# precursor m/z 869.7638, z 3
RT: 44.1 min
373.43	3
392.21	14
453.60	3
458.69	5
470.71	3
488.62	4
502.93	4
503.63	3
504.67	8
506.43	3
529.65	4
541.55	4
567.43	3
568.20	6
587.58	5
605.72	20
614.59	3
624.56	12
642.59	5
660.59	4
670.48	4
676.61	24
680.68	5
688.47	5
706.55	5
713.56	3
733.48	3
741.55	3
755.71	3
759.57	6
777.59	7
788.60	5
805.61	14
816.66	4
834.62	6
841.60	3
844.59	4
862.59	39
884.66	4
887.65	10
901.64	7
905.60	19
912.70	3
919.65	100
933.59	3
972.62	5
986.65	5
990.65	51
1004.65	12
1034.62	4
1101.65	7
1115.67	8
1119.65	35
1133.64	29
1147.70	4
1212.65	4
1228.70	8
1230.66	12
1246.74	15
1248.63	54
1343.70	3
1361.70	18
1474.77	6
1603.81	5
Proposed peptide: VTADAFTAGAVELIEEAGGEATLSER (confident, 99%)
Theoretical neutral mass: 2606.2712 Da
Precursor mass error: -0.6 ppm
Backbone bonds with an ion: 15 of 25
Order not fixed by the main ion series: V1-T7, A21-T22, L23-R26
Peak identities:
373.43 y3-H2O
504.67 y4
605.72 y5 or b6
676.61 y6
680.68 b14^2+
688.47 b7-H2O
706.55 b7
759.57 b8-H2O
777.59 b8
788.60 y7-NH3
805.61 y7
834.62 b9
844.59 y8-H2O
862.59 y8
887.65 y17^2+ or b10-H2O
901.64 y9-H2O
905.60 b10
919.65 y9
972.62 y10-H2O
986.65 b11-H2O
990.65 y10
1004.65 b11
1101.65 y11-H2O
1115.67 b12-H2O
1119.65 y11
1133.64 b12
1230.66 y12-H2O
1246.74 b13
1248.63 y12
1361.70 y13
1474.77 y14
1603.81 y15

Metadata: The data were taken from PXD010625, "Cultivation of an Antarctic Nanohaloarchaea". Sample details: run type: fraction series; organism: Candidatus Nanohaloarchaeum antarcticus with Halorubrum lacusprofundi (enrichment co-culture); material: cells (whole cell protein extract); extract: SDS-PAGE gel slice, in-gel trypsin digest; fraction: gel slice below 52 kDa. The digest was prepared with trypsin. Acquisition instrument: Orbitrap Fusion Lumos. The fragment scans are low resolution (about ±0.5 m/z).